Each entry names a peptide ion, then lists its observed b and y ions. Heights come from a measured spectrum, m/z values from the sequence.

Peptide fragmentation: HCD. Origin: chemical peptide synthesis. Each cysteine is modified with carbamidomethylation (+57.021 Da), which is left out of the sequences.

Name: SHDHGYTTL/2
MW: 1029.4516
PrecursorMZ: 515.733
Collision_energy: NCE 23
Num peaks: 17
132.102 253 y1
225.098 126 b2
233.150 734 y2
334.197 152 y3
340.125 38 b3
349.138 76 b6++
399.662 367 b7++
450.186 999 b8++
472.217 51 y8++
477.184 89 b4
497.261 38 y4
534.206 76 b5
691.341 25 y6
697.269 480 b6
798.317 544 b7
806.368 114 y7
899.364 266 b8

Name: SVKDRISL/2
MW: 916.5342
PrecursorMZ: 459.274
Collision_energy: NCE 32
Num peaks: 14
132.102 40 y1
187.108 120 b2
219.134 50 y2
293.669 40 b5++
350.211 20 b6++
366.224 280 y6++
393.727 30 b7++
415.758 70 y7++
488.319 100 y4
586.331 40 b5
603.346 430 y5
699.415 20 b6
731.441 999 y6
786.447 20 b7

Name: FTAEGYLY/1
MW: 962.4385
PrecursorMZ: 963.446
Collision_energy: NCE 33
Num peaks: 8
182.081 268 y1
249.123 945 b2
295.165 999 y2
320.160 303 b3
449.203 589 b4
506.225 446 b5
669.288 446 b6
782.372 107 b7